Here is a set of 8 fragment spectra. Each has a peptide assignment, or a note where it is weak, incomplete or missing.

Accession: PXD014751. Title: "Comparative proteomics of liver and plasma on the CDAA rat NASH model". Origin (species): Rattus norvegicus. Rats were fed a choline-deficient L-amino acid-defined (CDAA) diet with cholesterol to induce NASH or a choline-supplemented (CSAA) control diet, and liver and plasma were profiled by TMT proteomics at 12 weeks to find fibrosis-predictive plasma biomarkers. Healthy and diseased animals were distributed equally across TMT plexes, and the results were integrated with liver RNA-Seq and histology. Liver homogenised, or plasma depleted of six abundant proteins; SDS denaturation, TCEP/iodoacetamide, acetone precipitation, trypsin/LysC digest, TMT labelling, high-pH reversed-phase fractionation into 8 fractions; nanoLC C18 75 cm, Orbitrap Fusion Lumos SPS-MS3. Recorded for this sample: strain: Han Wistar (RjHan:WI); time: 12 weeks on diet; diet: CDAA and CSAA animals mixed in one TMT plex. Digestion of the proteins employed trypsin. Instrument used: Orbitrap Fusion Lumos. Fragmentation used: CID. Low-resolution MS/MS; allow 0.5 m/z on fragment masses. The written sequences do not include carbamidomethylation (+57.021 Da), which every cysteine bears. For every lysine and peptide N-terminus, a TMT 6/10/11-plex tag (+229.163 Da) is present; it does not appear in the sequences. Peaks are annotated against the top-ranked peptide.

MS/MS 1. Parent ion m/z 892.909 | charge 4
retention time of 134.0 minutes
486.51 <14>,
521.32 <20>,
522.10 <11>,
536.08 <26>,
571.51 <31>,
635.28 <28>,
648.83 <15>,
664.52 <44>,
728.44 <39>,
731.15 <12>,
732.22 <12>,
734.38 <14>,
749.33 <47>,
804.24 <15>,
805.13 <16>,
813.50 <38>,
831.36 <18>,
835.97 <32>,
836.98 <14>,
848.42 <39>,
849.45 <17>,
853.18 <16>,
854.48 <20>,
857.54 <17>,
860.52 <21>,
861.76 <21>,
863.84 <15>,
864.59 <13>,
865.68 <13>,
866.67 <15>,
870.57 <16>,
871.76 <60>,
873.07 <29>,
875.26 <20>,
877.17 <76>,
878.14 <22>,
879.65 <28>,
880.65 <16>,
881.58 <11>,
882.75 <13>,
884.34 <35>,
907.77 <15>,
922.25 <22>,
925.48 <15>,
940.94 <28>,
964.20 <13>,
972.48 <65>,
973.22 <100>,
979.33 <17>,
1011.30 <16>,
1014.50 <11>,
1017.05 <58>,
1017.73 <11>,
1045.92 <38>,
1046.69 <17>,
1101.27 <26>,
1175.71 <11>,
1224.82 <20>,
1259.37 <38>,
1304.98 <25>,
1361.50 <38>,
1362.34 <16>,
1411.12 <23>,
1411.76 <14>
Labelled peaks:
  486.51 b7++
  521.32 y5+
  536.08 b8++
  571.51 b9++
  635.28 y6+
  664.52 b10++
  728.44 b11++
  749.33 y7+
  813.50 y14++
  831.36 y8-NH3+
  835.97 b13++
  848.42 y8+
  849.45 y8+ isotope
  863.84 y15++
  922.25 b15++
  972.48 b16++
  1101.27 b18++
  1224.82 b20++
  1304.98 b21++
  1361.50 b22++
  1411.12 b23++
Peptide matches:
* RGVDVSQVAWQSQGDTPCSCCIVNNSN(+0.98)GSR (prob. 90%)
Calculated mass: 3567.6092 Da
Share of listed intensity explained: 39%
Observed mass: 3567.607 Da
Order taken from the database: R1-Q7, S12-Q13, G14-D15, P17-C18, S19-C20, S26-R30

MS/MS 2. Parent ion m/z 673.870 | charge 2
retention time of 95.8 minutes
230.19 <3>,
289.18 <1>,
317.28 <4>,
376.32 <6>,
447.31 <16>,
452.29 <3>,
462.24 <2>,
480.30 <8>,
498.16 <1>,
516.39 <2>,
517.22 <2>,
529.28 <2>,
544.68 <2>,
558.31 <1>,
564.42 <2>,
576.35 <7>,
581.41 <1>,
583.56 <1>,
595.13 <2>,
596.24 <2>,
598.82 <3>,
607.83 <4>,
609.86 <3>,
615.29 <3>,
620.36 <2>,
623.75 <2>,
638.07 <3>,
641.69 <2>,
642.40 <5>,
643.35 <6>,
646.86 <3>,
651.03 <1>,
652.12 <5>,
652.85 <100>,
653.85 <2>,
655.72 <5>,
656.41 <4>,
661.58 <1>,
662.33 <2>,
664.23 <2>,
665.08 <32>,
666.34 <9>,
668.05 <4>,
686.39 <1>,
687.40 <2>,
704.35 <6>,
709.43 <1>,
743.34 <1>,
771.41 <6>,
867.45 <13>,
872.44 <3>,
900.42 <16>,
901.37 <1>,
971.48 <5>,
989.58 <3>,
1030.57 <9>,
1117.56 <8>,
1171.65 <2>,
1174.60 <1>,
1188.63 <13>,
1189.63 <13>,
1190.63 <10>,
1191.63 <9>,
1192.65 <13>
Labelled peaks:
  289.18 a1+
  317.28 b1+
  376.32 y1+
  447.31 y2+
  452.29 a2+
  462.24 b2-H2O+
  480.30 b2+
  576.35 y3+
  615.29 a3+
  643.35 b3+
  665.08 prec-H2O++
  687.40 y4-NH3+
  704.35 y4+
  771.41 b4+
  867.45 y5+
  872.44 a5+
  900.42 b5+
  901.37 b5+ isotope
  971.48 b6+
  1030.57 y6+
Peptide matches:
* SYYQEAK (prob. 99%)
Calculated mass: 1345.7284 Da
Share of listed intensity explained: 37%
Observed mass: 1345.725 Da
Order taken from the database: none

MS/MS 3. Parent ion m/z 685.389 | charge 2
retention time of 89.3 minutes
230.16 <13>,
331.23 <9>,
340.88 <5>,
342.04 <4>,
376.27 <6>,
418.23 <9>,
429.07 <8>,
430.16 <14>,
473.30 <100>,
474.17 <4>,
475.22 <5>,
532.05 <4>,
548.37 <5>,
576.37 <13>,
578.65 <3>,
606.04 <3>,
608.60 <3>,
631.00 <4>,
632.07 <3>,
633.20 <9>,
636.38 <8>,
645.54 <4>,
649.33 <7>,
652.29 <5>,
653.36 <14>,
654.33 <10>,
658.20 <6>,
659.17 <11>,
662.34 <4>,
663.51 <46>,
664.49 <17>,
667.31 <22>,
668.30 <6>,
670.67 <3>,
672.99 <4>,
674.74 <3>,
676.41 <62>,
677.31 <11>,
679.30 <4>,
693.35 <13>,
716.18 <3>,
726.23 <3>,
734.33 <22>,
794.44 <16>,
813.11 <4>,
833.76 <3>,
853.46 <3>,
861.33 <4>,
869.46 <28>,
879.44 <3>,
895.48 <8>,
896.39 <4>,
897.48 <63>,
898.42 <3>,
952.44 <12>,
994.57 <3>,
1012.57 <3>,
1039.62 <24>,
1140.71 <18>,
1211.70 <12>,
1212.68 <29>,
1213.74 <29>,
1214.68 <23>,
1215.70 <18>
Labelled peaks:
  331.23 b1+
  376.27 y1+
  418.23 b2+
  473.30 y2+
  474.17 y2+ isotope
  475.22 b3+
  548.37 a4+
  576.37 b4+
  636.38 y3+
  649.33 a5+
  676.41 prec-H2O++
  693.35 y4+
  734.33 b6+
  794.44 y5+
  869.46 a7+
  879.44 b7-H2O+
  895.48 y6+
  896.39 y6+ isotope
  897.48 b7+
  898.42 b7+ isotope
  952.44 y7+
  994.57 b8+
  1039.62 y8+
Peptide matches:
* TSGTTGYPK (prob. 99%)
Calculated mass: 1368.7655 Da
Share of listed intensity explained: 52%
Observed mass: 1368.763 Da
Order taken from the database: none

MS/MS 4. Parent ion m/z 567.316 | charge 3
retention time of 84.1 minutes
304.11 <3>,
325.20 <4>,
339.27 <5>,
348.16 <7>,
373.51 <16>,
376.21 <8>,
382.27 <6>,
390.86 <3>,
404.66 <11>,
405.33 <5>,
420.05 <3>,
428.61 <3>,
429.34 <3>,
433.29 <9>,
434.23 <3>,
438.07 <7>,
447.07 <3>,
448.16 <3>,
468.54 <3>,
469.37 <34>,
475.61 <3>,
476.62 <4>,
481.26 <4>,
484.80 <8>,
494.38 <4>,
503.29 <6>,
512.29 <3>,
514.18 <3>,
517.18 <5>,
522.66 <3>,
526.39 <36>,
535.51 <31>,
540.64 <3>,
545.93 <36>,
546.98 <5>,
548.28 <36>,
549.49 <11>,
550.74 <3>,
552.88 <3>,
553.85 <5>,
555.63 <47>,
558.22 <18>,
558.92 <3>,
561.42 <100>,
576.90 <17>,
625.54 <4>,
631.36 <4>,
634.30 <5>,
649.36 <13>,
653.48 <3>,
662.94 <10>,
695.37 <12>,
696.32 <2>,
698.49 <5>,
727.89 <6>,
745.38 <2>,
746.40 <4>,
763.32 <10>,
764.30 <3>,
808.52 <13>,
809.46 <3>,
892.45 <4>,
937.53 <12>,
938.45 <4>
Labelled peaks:
  376.21 y1+
  382.27 y5++
  404.66 b5++
  433.29 y2+
  434.23 y2+ isotope
  469.37 b6++
  503.29 y7++
  526.39 b7++
  548.28 y3+
  552.88 y8++
  561.42 prec-H2O+++
  576.90 b8++
  631.36 y4-H2O+
  634.30 b9++
  649.36 y4+
  662.94 b10++
  695.37 b4+
  696.32 b4+ isotope
  763.32 y5+
  764.30 y5+ isotope
  808.52 b5+
  809.46 b5+ isotope
  892.45 y6+
  937.53 b6+
  938.45 b6+ isotope
Peptide matches:
* HQTVLENTN(+0.98)GK (prob. 98%)
Calculated mass: 1698.9306 Da
Share of listed intensity explained: 55%
Observed mass: 1698.926 Da
Order taken from the database: H1-T3

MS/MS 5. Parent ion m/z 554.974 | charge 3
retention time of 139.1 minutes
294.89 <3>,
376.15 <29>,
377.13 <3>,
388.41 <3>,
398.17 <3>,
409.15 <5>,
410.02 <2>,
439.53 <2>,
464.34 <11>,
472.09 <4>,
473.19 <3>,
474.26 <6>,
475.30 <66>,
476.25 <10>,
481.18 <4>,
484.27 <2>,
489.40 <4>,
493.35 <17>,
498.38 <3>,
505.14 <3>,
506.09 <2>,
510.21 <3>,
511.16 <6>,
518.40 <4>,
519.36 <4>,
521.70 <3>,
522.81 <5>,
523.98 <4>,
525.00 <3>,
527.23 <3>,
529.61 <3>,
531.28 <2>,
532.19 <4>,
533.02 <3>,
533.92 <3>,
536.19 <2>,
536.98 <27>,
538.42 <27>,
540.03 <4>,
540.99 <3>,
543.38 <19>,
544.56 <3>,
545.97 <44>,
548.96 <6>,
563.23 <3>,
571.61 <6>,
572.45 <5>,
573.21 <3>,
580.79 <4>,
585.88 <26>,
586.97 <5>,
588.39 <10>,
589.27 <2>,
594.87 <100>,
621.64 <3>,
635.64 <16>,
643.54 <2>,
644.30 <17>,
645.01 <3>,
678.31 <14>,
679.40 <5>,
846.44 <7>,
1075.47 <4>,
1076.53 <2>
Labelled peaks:
  376.15 y1+
  377.13 y1+ isotope
  398.17 b2-H2O+
  475.30 y2+
  476.25 y2+ isotope
  481.18 b7++
  493.35 y7++
  531.28 b3+
  538.42 b8++
  585.88 b9-H2O++
  588.39 y3+
  589.27 y3+ isotope
  594.87 b9++
  644.30 b10++
  678.31 b4+
  679.40 b4+ isotope
  846.44 b6+
  1075.47 b8+
  1076.53 b8+ isotope
Peptide matches:
* GEDFPAN(+0.98)NIVK (prob. 80%)
* GEDFPANN(+0.98)IVK (prob. 20%)
Positional isomers that this scan does not fully resolve.
Observed mass: 1661.900 Da

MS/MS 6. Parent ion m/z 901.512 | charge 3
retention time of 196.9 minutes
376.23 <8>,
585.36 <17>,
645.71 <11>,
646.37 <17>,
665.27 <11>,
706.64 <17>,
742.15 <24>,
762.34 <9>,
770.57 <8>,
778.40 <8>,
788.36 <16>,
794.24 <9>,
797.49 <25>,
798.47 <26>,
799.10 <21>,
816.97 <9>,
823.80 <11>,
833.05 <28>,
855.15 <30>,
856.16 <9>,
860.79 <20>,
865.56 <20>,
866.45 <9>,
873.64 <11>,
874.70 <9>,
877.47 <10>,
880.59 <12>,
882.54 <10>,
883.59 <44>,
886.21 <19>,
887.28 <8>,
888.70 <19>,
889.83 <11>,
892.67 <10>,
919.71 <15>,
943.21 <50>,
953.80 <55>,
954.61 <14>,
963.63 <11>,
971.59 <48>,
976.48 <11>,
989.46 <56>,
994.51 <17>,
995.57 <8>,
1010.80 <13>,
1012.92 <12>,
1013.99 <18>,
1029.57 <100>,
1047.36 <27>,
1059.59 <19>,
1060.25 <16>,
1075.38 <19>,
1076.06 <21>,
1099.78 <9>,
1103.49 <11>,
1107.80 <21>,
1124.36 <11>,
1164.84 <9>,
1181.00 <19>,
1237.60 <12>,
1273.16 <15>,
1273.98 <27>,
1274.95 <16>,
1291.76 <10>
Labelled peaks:
  376.23 y1+
  585.36 b3+
  646.37 y9++
  665.27 y3+
  706.64 b8++
  742.15 b9++
  778.40 y4+
  797.49 b5+
  798.47 b10++
  855.15 b11++
  865.56 y5+
  866.45 y5+ isotope
  919.71 b12++
  953.80 y12++
  994.51 y6+
  995.57 y6+ isotope
  1059.59 y14++
  1099.78 b15++
  1107.80 y7+
  1124.36 y15++
  1181.00 y16++
  1291.76 y9+
Peptide matches:
* ILEPDKQEALIESLCEK (prob. 99%)
Calculated mass: 2701.5181 Da
Share of listed intensity explained: 33%
Observed mass: 2701.514 Da
Order taken from the database: P4-D5, K6-E8

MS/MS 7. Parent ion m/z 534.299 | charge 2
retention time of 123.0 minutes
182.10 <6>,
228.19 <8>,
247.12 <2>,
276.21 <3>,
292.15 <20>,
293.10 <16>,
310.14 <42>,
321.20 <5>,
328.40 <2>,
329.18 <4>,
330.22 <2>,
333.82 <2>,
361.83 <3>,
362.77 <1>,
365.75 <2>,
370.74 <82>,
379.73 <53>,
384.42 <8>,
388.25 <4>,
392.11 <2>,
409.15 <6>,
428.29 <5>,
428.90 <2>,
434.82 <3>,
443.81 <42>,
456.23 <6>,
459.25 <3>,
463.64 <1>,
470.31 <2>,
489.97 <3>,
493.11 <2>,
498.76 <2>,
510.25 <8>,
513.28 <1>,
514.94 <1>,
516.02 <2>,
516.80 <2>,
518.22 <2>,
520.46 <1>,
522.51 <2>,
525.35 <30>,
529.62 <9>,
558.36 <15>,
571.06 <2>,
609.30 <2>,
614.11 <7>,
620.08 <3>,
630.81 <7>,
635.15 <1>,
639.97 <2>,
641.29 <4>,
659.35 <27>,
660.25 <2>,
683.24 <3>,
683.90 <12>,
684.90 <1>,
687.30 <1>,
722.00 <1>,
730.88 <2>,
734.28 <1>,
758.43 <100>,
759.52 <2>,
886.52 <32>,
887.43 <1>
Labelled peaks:
  182.10 y1+
  292.15 y2-H2O+
  310.14 y2+
  409.15 y3+
  459.25 b2+
  510.25 y4+
  525.35 prec-H2O++
  558.36 b3+
  641.29 b4-H2O+
  659.35 b4+
  660.25 b4+ isotope
  758.43 b5+
  759.52 b5+ isotope
  886.52 b6+
  887.43 b6+ isotope
Peptide matches:
* TQVTVQY (prob. 99%)
Calculated mass: 1066.5862 Da
Share of listed intensity explained: 47%
Observed mass: 1066.583 Da
Order taken from the database: T1-Q2

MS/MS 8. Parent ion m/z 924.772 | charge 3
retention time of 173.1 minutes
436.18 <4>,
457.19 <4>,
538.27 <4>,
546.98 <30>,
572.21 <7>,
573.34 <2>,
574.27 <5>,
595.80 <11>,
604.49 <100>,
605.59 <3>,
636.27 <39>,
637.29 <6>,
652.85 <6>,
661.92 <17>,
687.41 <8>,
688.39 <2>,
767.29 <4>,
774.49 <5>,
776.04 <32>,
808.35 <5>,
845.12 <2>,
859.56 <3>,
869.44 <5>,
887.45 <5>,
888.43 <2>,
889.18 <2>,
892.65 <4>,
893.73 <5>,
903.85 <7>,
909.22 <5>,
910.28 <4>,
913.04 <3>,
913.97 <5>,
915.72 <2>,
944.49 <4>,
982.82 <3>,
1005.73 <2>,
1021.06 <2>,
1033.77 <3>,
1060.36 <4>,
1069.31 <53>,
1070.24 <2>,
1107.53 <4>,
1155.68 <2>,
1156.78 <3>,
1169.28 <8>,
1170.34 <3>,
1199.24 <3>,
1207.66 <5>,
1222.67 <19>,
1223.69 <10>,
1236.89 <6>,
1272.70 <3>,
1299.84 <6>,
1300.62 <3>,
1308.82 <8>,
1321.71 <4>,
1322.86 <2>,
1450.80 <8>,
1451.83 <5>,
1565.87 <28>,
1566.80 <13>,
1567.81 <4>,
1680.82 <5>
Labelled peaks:
  436.18 y3+
  546.98 y9++
  574.27 b3+
  604.49 y10++
  636.27 y5+
  637.29 y5+ isotope
  661.92 y11++
  687.41 b4+
  688.39 b4+ isotope
  774.49 b5+
  776.04 y13++
  808.35 y7+
  859.56 a6+
  887.45 b6+
  888.43 b6+ isotope
  944.49 b7+
  1069.31 b17++
  1107.53 b8+
  1156.78 y20++
  1169.28 b19++
  1207.66 y10+
  1222.67 b9+
  1223.69 b9+ isotope
  1299.84 b21++
  1321.71 b10+
  1322.86 b10+ isotope
  1450.80 b11+
  1451.83 b11+ isotope
  1565.87 b12+
  1566.80 b12+ isotope
  1680.82 b13+
Peptide matches:
* ACLISLGYDVEN(+0.98)DRQGDAEFNR (prob. 99%)
Calculated mass: 2771.3024 Da
Share of listed intensity explained: 77%
Observed mass: 2771.294 Da
Order taken from the database: A1-C2, R14-Q15, G16-D17, A18-E19, F20-N21